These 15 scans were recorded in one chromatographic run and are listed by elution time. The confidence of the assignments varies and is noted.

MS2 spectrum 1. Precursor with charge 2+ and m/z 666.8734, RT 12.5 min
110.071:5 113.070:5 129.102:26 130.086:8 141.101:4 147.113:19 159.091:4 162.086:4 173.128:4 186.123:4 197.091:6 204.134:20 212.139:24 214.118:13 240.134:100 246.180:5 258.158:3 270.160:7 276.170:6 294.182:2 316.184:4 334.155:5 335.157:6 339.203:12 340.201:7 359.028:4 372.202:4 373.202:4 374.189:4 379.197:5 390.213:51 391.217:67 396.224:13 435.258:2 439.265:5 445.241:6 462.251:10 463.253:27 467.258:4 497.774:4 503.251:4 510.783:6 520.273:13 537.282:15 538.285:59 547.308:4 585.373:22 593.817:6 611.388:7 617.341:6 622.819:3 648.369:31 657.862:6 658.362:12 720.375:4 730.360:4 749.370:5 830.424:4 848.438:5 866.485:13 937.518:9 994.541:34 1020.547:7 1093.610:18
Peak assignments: y1 +K (147.113), y2 +V (246.180), y5 +PNK (585.373), y8 +GSH (866.485), y9 +A (937.518), y10 +G (994.541), y10^2 (497.774), y11 +V (1093.610), y11^2 (547.308), b2 +[Delta:H(2)C(2)]-VN (240.134), b3 +V (339.203), b4 +G (396.224), b5 +A (467.258), b12^2 (593.817), y1-H2O (129.102), y1-NH3 (130.086), b4-NH3 (379.197), b8-H2O (730.360), a2 (212.139), a5 (439.265), prec-H2O^2 (657.862), prec-NH3^2 (658.362), int. NV-CO (186.123), int. NV (214.118), H immonium (110.071)
Proposed peptide: [Delta:H(2)C(2)]-VNVGAGSHPNKVK
Match probability: 60%

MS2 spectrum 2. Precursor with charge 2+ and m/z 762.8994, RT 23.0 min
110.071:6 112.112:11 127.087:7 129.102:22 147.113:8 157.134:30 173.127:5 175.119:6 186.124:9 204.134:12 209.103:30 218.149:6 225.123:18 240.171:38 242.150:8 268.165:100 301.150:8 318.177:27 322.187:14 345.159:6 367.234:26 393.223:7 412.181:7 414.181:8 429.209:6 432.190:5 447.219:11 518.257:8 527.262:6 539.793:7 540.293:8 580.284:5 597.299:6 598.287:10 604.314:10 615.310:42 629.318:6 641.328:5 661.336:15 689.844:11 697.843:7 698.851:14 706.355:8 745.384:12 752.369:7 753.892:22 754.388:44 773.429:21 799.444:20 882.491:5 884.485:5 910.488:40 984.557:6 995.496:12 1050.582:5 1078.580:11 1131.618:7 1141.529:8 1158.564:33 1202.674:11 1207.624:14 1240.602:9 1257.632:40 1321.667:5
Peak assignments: y1 +K (147.113), y2 +G (204.134), y3 +N (318.177), y4 +E (447.219), y5 +A (518.257), y6 +P (615.310), y7 +H (752.369), y9 +SR (995.496), y10 +Y (1158.564), y11 +V (1257.632), y11^2 (629.318), b2 +[Delta:H(2)C(2)]-IQ (268.165), b3 +V (367.234), b6 +YSR (773.429), b7 +H (910.488), b9 +PA (1078.580), b9^2 (539.793), b10 +E (1207.624), b10^2 (604.314), b11 +N (1321.667), b11^2 (661.336), b12^2 +G (689.844), y1-H2O (129.102), y2-H2O (186.124), y3-NH3 (301.150), y4-H2O (429.209), y6-H2O (597.299), y6-NH3 (598.287), y10-NH3 (1141.529), y11-NH3 (1240.602), a1 (112.112), a2 (240.171), a7 (882.491), a9 (1050.582), prec-H2O^2 (753.892), prec-NH3^2 (754.388), int. PAEN (412.181), H immonium (110.071), b9^2 iso1 (540.293)
Proposed peptide: [Delta:H(2)C(2)]-IQVYSRHPAENGK
Match probability: 85%

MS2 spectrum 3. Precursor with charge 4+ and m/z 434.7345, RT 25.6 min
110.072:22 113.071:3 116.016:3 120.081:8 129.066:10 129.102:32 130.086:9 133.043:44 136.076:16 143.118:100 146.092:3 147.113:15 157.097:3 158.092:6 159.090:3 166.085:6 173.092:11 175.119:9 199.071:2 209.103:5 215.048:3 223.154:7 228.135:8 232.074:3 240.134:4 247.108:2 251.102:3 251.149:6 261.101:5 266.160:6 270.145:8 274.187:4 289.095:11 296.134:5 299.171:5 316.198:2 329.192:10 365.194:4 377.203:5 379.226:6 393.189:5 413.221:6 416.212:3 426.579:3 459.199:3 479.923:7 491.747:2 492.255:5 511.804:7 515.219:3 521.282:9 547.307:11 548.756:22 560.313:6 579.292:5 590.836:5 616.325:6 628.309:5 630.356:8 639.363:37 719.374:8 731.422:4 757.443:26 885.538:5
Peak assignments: y1 +K (147.113), y3 +TE (377.203), y5 +LG (547.307), y7 +PL (757.443), y7^2 (379.226), y8 +K (885.538), y9^2 +H (511.804), y11^2 +SA (590.836), y12^2 +P (639.363), y12^3 (426.579), y13^2 +C[Carbamidomethyl] (719.374), y13^3 (479.923), b2 +[Carbamidomethyl]-IG (228.135), b3 +A (299.171), b4 +C[Carbamidomethyl] (459.199), y1-H2O (129.102), y1-NH3 (130.086), y4-H2O (416.212), y4-NH3^2 (209.103), y12-H2O^2 (630.356), a1 (143.118), int. GA (129.066), int. AC[Carbamidomethyl] (232.074), int. HK (266.160), int. GAC[Carbamidomethyl] (289.095), int. SAH (296.134), int. PSAH (393.189), int. PSAHK (521.282), H immonium (110.072), C(cam) immonium (133.043)
Proposed peptide: [Carbamidomethyl]-IGAC[Carbamidomethyl]PSAHKPLLGTEK
Match probability: 70%

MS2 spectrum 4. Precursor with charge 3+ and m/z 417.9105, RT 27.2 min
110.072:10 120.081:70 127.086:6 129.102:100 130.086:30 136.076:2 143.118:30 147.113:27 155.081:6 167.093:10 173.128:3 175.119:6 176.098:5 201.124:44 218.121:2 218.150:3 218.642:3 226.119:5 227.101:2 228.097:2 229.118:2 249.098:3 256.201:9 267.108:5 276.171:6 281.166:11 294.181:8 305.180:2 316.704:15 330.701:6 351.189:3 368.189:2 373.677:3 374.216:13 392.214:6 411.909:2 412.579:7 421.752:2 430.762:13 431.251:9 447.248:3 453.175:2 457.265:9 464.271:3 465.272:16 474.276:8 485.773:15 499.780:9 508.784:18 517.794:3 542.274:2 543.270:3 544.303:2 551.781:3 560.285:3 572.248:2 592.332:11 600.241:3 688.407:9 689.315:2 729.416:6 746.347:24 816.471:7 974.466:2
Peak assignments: y1 +K (147.113), y2 +A (218.150), y3 +S (305.180), y4 +S (392.214), y6 +SL (592.332), b2 +H[Carbamidomethyl]R (351.189), b2^2 (176.098), b3 +L (464.271), b4^2 +P (281.166), b5^2 +V (330.701), b6^2 +S (374.216), b7^2 +L (430.762), b8^2 +S (474.276), b9^2 +S (517.794), y1-H2O (129.102), y1-NH3 (130.086), y2-NH3 (201.124), b3-NH3 (447.248), b4-NH3 (544.303), b6-H2O (729.416), b7-H2O^2 (421.752), b8-H2O^2 (465.272), b9-H2O^2 (508.784), a1 (167.093), prec-H2O^3 (411.909), H immonium (110.072)
Proposed peptide: H[Carbamidomethyl]RLPVSLSSAK
Match probability: 50%
Not ruled out: [Carbamidomethyl]-HRLPVSLSSAK (confidence 25%)
The peaks do not settle the modification site.

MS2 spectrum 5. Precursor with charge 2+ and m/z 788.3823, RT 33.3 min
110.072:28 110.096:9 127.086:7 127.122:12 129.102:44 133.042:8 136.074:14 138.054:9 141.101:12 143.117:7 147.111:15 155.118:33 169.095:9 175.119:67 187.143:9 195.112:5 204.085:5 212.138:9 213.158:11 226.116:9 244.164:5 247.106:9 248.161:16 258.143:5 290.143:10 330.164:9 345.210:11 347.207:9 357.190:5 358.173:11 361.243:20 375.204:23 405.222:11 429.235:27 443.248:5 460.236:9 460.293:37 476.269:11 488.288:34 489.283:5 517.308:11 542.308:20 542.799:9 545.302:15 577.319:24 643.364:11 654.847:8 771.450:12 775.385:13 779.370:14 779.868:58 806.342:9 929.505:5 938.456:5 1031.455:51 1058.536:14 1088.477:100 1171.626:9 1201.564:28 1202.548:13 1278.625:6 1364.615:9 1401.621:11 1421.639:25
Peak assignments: y1 +R (175.119), y2 +D (290.143), y6 (806.342), y8 +PQ (1031.455), y9 +G (1088.477), y10 +L (1201.564), y11 +Y (1364.615), y12 +G (1421.639), b1 +[Delta:H(2)C(2)]-K (155.118), b2 +G (212.138), b3 +Y (375.204), b4 +L (488.288), b5 +G (545.302), b12 (1401.621), b2-NH3 (195.112), b3-H2O (357.190), b3-NH3 (358.173), a1 (127.122), a3 (347.207), a4 (460.293), a5 (517.308), prec-H2O^2 (779.370), prec-NH3^2 (779.868), int. PQ (226.116), C(cam) immonium (133.042), Y immonium (136.074)
Proposed peptide: [Delta:H(2)C(2)]-KGYLGPQC[Carbamidomethyl]EQVDR
Match probability: 85%

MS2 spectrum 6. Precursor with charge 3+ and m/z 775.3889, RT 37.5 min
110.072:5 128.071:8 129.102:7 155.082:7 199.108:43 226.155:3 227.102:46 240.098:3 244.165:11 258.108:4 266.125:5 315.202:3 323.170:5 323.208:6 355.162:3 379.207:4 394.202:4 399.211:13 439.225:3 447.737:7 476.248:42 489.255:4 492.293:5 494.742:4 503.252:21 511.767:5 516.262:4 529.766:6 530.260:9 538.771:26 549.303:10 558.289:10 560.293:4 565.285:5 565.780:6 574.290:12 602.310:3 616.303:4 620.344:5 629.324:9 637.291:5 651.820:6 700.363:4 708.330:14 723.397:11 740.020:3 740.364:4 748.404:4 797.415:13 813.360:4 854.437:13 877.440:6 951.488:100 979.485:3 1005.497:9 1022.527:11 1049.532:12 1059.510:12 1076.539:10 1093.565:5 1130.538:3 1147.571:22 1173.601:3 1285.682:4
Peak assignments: y2 +PK (244.165), y3 +A (315.202), y6 +GGE (558.289), y7 +A (629.324), y8 +A (700.363), y9 +P (797.415), y9^2 (399.211), y10 +G (854.437), y11 +P (951.488), y11^2 (476.248), y12 +A (1022.527), y12^2 (511.767), y13 +A (1093.565), y22^2 (1049.532), b2 +[Delta:H(2)C(2)]-AE (227.102), b5 +PPK (549.303), b6 +A (620.344), b11^2 (616.303), b12^2 +A (651.820), y1-H2O (129.102), y2-H2O (226.155), y12-NH3^2 (503.252), y13-NH3 (1076.539), y13-NH3^2 (538.771), y14-H2O^2 (602.310), a2 (199.108), int. PG (155.082), int. EQ-H2O (240.098), int. EQ (258.108), int. APGP (323.170), int. PPK (323.208), int. PEQ (355.162)
Proposed peptide: [Delta:H(2)C(2)]-AEPPKAPEQEQAAPGPAAGGEAPK
Match probability: 85%

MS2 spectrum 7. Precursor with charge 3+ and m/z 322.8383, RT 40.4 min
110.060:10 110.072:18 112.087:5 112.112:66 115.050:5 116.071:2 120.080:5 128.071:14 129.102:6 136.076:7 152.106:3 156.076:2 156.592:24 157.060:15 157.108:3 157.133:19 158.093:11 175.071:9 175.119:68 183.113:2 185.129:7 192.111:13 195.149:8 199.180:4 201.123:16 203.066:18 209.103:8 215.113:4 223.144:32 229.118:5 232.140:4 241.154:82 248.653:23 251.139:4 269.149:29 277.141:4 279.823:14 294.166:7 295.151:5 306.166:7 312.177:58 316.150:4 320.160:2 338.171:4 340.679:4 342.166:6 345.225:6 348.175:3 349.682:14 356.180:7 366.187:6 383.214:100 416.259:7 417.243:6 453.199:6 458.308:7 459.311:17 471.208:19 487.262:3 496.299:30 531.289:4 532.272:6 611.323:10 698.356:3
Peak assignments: y1 +R (175.119), y2 +H (312.177), y2^2 (156.592), y3 +A (383.214), y3^2 (192.111), y4 +I (496.299), y4^2 (248.653), y5 +D (611.323), y5^2 (306.166), y6 +S (698.356), y6^2 (349.682), b2 +[Delta:H(2)C(2)]-EL (269.149), b3 +S (356.180), b4 +D (471.208), y1-H2O (157.108), y1-NH3 (158.093), y2-H2O (294.166), y2-NH3 (295.151), y3-NH3 (366.187), y6-H2O^2 (340.679), b2-H2O (251.139), b3-H2O (338.171), b4-H2O (453.199), a1 (128.071), a2 (241.154), int. IA-CO (157.133), int. SD-CO (175.071), int. LS-H2O (183.113), int. IA (185.129), int. LS (201.123), int. SD (203.066), int. AH (209.103), int. DI (229.118), int. LSD (316.150), H immonium (110.072), R-NH3 immonium (112.087)
Proposed peptide: [Delta:H(2)C(2)]-ELSDIAHR
Match probability: 85%

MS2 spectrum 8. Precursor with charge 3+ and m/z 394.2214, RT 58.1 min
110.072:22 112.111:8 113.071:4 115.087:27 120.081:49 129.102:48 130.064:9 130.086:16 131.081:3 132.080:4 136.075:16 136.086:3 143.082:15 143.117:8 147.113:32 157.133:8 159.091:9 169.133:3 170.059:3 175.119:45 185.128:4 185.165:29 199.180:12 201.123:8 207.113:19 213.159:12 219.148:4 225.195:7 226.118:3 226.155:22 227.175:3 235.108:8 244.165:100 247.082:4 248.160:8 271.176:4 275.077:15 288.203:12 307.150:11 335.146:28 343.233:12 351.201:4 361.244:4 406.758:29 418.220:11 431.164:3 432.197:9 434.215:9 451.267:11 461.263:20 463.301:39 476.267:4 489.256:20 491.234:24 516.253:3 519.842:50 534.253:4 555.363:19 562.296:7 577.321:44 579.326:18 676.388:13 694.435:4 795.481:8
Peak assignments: y1 +K (147.113), y2 +P (244.165), y3 +V (343.233), b3 +[Delta:H(2)C(2)]-NGH (335.146), b4 +V (434.215), b5 +G (491.234), y1-H2O (129.102), y1-NH3 (130.086), y2-H2O (226.155), a1 (113.071), a3 (307.150), H immonium (110.072), F immonium (120.081)
Proposed peptide: [Delta:H(2)C(2)]-NGHVGISFVPK
Match probability: 80%

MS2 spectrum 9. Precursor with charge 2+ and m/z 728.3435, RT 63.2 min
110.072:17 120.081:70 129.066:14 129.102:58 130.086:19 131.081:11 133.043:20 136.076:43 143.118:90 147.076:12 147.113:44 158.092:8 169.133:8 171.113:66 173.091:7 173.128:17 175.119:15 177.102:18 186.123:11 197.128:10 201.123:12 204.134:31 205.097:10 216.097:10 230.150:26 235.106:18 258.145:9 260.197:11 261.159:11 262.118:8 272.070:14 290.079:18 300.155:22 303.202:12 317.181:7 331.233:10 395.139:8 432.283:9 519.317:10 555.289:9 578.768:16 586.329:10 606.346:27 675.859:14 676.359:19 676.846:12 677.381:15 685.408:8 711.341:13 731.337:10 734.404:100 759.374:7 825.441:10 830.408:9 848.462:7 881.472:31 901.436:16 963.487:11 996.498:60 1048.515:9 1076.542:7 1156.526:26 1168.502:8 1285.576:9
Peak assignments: y1 +K (147.113), y2 +L (260.197), y3 +A (331.233), y4 +T (432.283), y5 +S (519.317), y6 +S (606.346), y7 +A (677.381), y8 +G (734.404), y9 +F (881.472), y10 +N[Deamidated] (996.498), y11 +C[Carbamidomethyl] (1156.526), y11^2 (578.768), y12 +E (1285.576), b2 +GL (171.113), b3 +E (300.155), y1-H2O (129.102), y1-NH3 (130.086), a2 (143.118), int. GA (129.066), int. TA (173.091), int. FG-CO (177.102), int. FG (205.097), int. GAS (216.097), int. EC[Carbamidomethyl]-H2O (272.070), int. EC[Carbamidomethyl] (290.079), F immonium (120.081), C(cam) immonium (133.043)
Proposed peptide: GLEC[Carbamidomethyl]N[Deamidated]FGASSTALK
Match probability: 99%

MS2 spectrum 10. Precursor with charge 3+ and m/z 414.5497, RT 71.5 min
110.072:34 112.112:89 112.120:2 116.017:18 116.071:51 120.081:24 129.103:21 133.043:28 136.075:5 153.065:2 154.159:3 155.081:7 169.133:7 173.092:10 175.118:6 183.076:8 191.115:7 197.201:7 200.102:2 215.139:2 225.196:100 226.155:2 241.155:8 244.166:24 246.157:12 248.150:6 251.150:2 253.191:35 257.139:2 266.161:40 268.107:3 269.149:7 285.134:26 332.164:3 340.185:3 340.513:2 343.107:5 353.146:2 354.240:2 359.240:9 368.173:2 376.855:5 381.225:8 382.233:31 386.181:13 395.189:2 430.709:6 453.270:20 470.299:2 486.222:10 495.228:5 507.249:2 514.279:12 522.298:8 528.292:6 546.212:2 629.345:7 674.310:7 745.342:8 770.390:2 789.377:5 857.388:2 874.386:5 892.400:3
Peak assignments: y1 +P (116.071), y2 +K (244.166), y3 +H (381.225), y3^2 (191.115), y4 +F (528.292), y5 +T (629.345), y6 +C[Carbamidomethyl] (789.377), y6^2 (395.189), y7^2 +A (430.709), y8^2 +E (495.228), b2 +[Delta:H(2)C(2)]-LL (253.191), b3 +E (382.233), b4 +A (453.270), y2-H2O (226.155), y6-H2O^2 (386.181), y8-H2O^2 (486.222), a1 (112.112), a2 (225.196), a3 (354.240), int. FH-CO (257.139), int. HK (266.161), int. FH (285.134), int. TFHK (514.279), int. C[Carbamidomethyl]TFH (546.212), H immonium (110.072), F immonium (120.081), C(cam) immonium (133.043)
Proposed peptide: [Delta:H(2)C(2)]-LLEAC[Carbamidomethyl]TFHKP
Match probability: 90%

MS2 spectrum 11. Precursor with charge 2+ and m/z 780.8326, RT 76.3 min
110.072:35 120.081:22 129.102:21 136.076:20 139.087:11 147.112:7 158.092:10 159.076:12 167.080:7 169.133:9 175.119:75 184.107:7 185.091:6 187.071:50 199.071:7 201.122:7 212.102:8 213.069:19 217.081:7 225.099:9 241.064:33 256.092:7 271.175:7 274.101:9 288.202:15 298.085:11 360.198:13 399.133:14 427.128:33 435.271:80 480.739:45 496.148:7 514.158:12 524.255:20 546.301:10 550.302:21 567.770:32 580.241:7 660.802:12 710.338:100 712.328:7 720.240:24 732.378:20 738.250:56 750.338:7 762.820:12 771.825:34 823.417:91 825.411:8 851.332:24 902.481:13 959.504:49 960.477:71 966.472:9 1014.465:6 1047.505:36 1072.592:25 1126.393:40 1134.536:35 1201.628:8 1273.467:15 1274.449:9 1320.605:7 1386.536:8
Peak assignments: y1 +R (175.119), y2 +I (288.202), y3 +F (435.271), y4 +D (550.302), y6 +IC[Carbamidomethyl] (823.417), y7 +H (960.477), y7^2 (480.739), y8 +S (1047.505), y8^2 (524.255), y9 +S (1134.536), y9^2 (567.770), y11 +GE (1320.605), y11^2 (660.802), b2 +C[Pyro-carbamidomethyl]P (241.064), b3 +G (298.085), b4 +E (427.128), b5 +S (514.158), b7 +SH (738.250), b8 +I (851.332), b10 +C[Carbamidomethyl]D (1126.393), b11 +F (1273.467), b12 +I (1386.536), y1-NH3 (158.092), y2-NH3 (271.175), b5-H2O (496.148), b7-H2O (720.240), a2 (213.069), a4 (399.133), prec-H2O^2 (771.825), int. GE-CO (159.076), int. GE (187.071), int. ES-H2O (199.071), int. ES (217.081), int. SH (225.099), int. GES-H2O (256.092), int. GES (274.101), H immonium (110.072), F immonium (120.081)
Proposed peptide: C[Pyro-carbamidomethyl]PGESSHIC[Carbamidomethyl]DFIR
Match probability: 75%

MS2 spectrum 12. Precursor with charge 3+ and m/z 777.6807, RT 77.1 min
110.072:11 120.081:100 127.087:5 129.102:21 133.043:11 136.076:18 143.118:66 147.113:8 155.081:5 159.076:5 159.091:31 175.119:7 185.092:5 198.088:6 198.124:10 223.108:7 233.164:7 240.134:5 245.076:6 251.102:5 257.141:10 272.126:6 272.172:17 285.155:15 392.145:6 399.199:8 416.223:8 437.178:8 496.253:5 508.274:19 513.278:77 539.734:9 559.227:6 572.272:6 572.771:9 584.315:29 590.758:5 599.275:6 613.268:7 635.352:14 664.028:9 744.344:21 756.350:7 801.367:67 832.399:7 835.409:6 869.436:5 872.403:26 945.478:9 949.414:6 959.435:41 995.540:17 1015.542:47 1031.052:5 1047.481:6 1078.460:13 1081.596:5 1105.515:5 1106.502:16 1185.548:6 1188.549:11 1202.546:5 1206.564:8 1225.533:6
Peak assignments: y1 +R (175.119), y2 +P (272.172), y4 +GS (416.223), y5 +P (513.278), y5^2 (257.141), y6 +A (584.315), y7 +C[Carbamidomethyl] (744.344), y8 +G (801.367), y9 +A (872.403), y10 +S (959.435), y11 +F (1106.502), b2 +[Carbamidomethyl]-IN (285.155), b3 +N (399.199), b4 +C[Carbamidomethyl] (559.227), b7 +KFD (949.414), b8 +E (1078.460), b8^2 (539.734), b9 +F (1225.533), b9^2 (613.268), y5-NH3 (496.253), a1 (143.118), int. PG-CO (127.087), int. PG (155.081), int. SA (159.076), int. SP (185.092), int. DE (245.076), int. FDE (392.145), F immonium (120.081), C(cam) immonium (133.043)
Proposed peptide: [Carbamidomethyl]-INNC[Carbamidomethyl]KFDEFFSAGC[Carbamidomethyl]APGSPR
Match probability: 70%

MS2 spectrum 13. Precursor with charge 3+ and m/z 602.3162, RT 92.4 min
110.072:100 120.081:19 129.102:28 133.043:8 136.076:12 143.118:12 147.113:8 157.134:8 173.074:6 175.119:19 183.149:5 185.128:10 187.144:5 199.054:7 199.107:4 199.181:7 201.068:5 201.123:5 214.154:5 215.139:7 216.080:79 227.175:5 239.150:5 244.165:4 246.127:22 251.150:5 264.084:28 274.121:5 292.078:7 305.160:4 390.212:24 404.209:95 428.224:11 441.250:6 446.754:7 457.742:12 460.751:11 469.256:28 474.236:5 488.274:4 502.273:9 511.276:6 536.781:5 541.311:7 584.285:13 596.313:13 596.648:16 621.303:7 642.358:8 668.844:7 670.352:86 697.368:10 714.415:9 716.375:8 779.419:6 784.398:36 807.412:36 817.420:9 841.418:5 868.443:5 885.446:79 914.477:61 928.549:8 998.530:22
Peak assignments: y1 +R (175.119), y3 +FF (469.256), y4 +D (584.285), y5 +L (697.368), y6 +S (784.398), y7 +T (885.446), y8 +L (998.530), b3 +[Carbamidomethyl]-VRD (428.224), b4 +I (541.311), b5 +E (670.352), b6 +H (807.412), b6^2 (404.209), b7^2 +L (460.751), b8^2 +T (511.276), b11^2 +SLD (668.844), y2-NH3 (305.160), b8-H2O^2 (502.273), a1 (129.102), a5 (642.358), a6 (779.419), prec-H2O^3 (596.313), int. LT-CO (187.144), int. SL (201.123), int. LT (215.139), int. HL (251.150), H immonium (110.072), F immonium (120.081), prec-H2O^3 iso1 (596.648)
Proposed peptide: [Carbamidomethyl]-VRDIEHLTSLDFFR
Match probability: 50%
Not ruled out: VRD[Carbamidomethyl]IEHLTSLDFFR (confidence 15%)
The peaks do not settle the modification site.

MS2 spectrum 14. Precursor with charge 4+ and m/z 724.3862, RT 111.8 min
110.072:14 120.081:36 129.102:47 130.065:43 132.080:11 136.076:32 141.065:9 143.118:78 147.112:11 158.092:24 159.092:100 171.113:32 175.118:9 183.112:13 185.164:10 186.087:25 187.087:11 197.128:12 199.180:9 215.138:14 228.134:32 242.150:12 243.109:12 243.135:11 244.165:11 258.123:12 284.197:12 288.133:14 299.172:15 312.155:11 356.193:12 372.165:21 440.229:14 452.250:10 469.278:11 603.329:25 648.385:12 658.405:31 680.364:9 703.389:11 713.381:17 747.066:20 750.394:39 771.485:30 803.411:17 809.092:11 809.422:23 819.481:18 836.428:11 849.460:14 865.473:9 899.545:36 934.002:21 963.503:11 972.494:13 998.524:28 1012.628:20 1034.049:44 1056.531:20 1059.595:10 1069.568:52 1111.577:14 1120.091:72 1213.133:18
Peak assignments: y1 +K (147.112), y5 (658.405), y6 +I (771.485), y7 +Q (899.545), y8 +I (1012.628), y10^2 +PW (648.385), y12^2 +RW (819.481), y14^2 +ND (934.002), y15^2 +E (998.524), y16^2 +A (1034.049), y17^2 +A (1069.568), y17^3 (713.381), y18^2 +T (1120.091), y18^3 (747.066), y19^2 +W (1213.133), y19^3 (809.092), b2 +GL (171.113), b3 +I (284.197), b5 +NA (469.278), y1-H2O (129.102), y18-NH3^2 (1111.577), b5-NH3 (452.250), a2 (143.118), int. NA-CO (158.092), int. NA (186.087), int. IN (228.134), int. IQ (242.150), int. AW (258.123), int. WT (288.133), int. INA (299.172), int. QIN (356.193), int. NAW (372.165), W immonium (159.092), y19^3 iso1 (809.422)
Proposed peptide: GLINAWTAAENDRWPWIQINLQRK selected as M+1
Match probability: 99%

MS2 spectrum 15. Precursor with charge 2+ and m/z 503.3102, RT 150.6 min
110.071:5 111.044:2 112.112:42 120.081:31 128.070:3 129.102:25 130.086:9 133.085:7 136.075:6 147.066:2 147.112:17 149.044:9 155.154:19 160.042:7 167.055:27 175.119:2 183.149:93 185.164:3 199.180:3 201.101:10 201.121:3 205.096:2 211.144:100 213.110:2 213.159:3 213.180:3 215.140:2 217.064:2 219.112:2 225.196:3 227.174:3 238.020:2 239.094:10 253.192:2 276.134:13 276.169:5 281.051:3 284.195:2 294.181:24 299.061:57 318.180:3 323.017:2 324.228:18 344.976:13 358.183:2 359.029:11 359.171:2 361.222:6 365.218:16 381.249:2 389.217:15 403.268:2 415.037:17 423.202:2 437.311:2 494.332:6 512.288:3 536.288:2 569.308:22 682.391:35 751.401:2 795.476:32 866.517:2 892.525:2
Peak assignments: y1 +K (147.112), y2 +F (294.181), y3 +A (365.218), y4 +F (512.288), y5 +G (569.308), y6 +L (682.391), y7 +I (795.476), y8 +A (866.517), b2 +[Delta:H(2)C(2)]-IA (211.144), b3 +I (324.228), b4 +L (437.311), b5 +G (494.332), y1-H2O (129.102), y1-NH3 (130.086), y2-H2O (276.169), a1 (112.112), a2 (183.149), int. IL-CO (199.180), int. GF (205.096), int. FA (219.112), int. IL (227.174), int. GFA (276.134), int. ILG (284.195), int. LGF (318.180), int. LGFA (389.217), int. GFAF (423.202), F immonium (120.081)
Proposed peptide: [Delta:H(2)C(2)]-IAILGFAFK
Match probability: 90%

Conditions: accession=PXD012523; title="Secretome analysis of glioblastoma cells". Organism of origin: Homo sapiens. The study asks which proteins glioblastoma cells secrete under hypoxia in a PERK-dependent way. Conditioned serum-free media from LN308 cells were collected after 72 h under hypoxia or normoxia, with or without the PERK inhibitor GSK2606414, and analysed by label-free shotgun proteomics. The sample: strain: LN308 glioblastoma cell line; material: conditioned medium (secretome); medium: serum-free DMEM; extract: ethanol-precipitated proteins, tryptic digest. Digest: trypsin. These are HCD spectra acquired on Q Exactive.